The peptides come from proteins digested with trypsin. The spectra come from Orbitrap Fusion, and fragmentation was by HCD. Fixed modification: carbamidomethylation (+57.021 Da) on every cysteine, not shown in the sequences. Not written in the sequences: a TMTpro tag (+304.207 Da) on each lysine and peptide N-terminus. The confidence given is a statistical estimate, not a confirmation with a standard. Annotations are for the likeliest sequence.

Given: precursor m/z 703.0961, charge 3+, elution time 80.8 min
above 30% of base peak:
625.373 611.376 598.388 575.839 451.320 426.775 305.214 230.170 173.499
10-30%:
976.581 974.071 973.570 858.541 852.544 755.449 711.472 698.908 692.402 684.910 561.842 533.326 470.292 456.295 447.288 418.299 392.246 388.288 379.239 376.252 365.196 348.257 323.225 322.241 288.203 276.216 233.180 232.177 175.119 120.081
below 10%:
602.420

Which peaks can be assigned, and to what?
451.320 is y1+ +K | 598.388 is y2+ +F | 711.472 is y3+ +L | 858.541 is y4+ +F | 852.544 is b2+ +KD | 426.775 is b2++ | 470.292 is b3++ +S | 575.839 is b5++ +PN | 625.373 is b6++ +V | 698.908 is b7++ +F | 755.449 is b8++ +L | 120.081 is imm F | 305.214 is tag ion

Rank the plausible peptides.
1) KDSPNVFLFK (confident, 99%)

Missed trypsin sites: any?
The chain stayed uncut after K1, which makes 1.

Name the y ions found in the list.
y1, y2, y3 and y4.